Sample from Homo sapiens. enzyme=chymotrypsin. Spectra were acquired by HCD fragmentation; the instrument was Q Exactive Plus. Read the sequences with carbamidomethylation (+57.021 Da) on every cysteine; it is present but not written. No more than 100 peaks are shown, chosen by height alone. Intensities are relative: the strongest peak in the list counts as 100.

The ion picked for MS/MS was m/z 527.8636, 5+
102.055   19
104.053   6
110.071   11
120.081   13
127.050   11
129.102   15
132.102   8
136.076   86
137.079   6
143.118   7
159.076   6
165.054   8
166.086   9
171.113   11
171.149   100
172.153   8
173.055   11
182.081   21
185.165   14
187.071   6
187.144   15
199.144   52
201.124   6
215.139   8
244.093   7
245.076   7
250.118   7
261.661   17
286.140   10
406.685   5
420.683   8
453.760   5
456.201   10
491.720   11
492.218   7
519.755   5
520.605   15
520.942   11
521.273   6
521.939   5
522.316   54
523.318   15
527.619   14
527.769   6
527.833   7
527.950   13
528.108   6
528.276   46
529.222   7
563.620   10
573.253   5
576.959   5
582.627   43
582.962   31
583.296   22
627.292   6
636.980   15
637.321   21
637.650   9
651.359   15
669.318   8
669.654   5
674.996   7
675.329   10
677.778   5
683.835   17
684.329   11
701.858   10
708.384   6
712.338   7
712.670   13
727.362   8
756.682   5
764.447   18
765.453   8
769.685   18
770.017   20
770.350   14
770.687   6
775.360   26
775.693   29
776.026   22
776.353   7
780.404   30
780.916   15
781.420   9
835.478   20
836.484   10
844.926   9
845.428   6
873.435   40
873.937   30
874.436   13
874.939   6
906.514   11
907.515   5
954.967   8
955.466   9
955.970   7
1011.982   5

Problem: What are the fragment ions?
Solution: 102.06 imm. E | 110.07 imm. H | 132.10 y1 | 136.08 imm. Y | 137.08 imm. Y isotope | 143.12 internal IG-CO | 159.08 internal GE-CO | 171.11 internal IG | 171.15 a2 | 172.15 a2 isotope | 173.06 internal GD | 187.07 internal GE | 199.14 b2 | 244.09 internal EN | 245.08 internal DE | 261.66 y4^2 | 286.14 internal IGD | 453.76 y8^2 | 520.61 y14^3 | 520.94 y14^3 isotope | 521.27 y14^3 2nd isotope | 522.32 y4 | 523.32 y4 isotope | 563.62 y15^3 | 582.63 y16^3 | 582.96 y16^3 isotope | 583.30 y16^3 2nd isotope | 636.98 y17^3 | 651.36 y5 | 675.00 y18^3 | 675.33 y18^3 isotope | 708.38 y12^2 | 727.36 b7 | 764.45 y6 | 765.45 y6 isotope | 775.36 y21^3 | 775.69 y21^3 isotope | 776.03 y21^3 2nd isotope | 776.35 y21^3 3rd isotope | 780.40 y14^2 | 835.48 y7 | 836.48 y7 isotope | 844.93 y15^2 | 845.43 y15^2 isotope | 873.44 y16^2 | 873.94 y16^2 isotope | 874.44 y16^2 2nd isotope | 874.94 y16^2 3rd isotope | 906.51 y8 | 907.52 y8 isotope | 954.97 y17^2 | 955.47 y17^2 isotope | 955.97 y17^2 2nd isotope | 1011.98 y18^2

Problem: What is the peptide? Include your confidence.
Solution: VVIGDENYGEGSSREHAALEPRHL
Certainty: near certain

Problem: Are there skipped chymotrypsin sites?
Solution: 2, after Y8 and L19.

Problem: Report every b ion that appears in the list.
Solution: b2 and b7.

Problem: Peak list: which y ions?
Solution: y1, y4, y5, y6, y7, y8, y12, y14, y15, y16, y17, y18 and y21.

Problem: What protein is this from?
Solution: Aconitate hydratase, mitochondrial (ACO2, Q99798), residues 658 to 681.